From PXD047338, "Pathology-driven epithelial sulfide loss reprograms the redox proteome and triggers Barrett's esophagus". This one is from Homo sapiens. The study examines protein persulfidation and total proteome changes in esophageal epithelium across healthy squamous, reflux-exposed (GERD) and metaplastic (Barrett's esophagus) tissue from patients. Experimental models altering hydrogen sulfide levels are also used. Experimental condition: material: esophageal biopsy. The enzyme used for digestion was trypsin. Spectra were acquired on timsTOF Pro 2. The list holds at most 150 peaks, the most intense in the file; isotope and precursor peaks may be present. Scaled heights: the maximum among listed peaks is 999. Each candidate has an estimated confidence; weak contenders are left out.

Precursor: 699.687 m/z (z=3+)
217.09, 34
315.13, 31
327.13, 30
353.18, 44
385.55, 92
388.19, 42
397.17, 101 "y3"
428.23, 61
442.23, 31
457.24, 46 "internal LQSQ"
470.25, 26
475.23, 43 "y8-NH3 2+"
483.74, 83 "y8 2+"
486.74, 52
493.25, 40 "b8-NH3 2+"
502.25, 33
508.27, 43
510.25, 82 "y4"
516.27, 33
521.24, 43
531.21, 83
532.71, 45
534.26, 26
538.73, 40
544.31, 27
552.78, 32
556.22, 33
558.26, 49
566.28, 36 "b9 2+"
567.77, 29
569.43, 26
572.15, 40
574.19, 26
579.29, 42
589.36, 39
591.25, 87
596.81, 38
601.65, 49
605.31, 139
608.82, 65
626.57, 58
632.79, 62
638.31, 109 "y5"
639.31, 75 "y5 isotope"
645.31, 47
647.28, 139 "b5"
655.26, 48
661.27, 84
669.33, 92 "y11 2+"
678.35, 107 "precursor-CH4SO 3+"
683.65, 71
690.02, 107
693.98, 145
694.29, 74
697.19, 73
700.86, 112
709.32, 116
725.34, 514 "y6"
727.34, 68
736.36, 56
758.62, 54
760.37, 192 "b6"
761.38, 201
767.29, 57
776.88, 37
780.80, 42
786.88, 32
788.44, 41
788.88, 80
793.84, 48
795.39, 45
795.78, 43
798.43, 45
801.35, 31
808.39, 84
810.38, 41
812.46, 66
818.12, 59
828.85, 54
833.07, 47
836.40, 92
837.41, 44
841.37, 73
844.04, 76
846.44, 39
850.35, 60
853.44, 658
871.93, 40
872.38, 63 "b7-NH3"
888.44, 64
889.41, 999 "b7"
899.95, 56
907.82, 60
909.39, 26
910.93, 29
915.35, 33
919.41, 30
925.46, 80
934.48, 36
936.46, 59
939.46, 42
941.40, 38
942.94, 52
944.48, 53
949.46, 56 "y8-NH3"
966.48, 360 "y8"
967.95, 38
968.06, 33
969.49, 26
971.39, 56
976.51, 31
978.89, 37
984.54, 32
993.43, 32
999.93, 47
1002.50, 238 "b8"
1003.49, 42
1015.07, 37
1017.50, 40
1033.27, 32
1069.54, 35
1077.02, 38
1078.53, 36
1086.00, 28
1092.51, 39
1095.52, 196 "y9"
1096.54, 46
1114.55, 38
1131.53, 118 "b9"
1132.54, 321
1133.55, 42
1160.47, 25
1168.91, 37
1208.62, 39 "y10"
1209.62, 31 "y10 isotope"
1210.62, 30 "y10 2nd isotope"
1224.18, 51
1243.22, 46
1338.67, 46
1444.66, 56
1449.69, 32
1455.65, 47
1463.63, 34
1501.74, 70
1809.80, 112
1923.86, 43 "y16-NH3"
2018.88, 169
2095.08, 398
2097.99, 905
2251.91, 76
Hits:
1) RTM[Oxidation]QNLEIELQSQLSM[Dioxidation]K - 0.90
Cleavages seen: 9 of 16
From protein: Keratin, type I cytoskeletal 14 (KRT14, P02533)
Protein's organism: Homo sapiens
Observed mass: 2096.039 Da
Stretches of unproven order: R1-N5, L10-Q11, S15-K17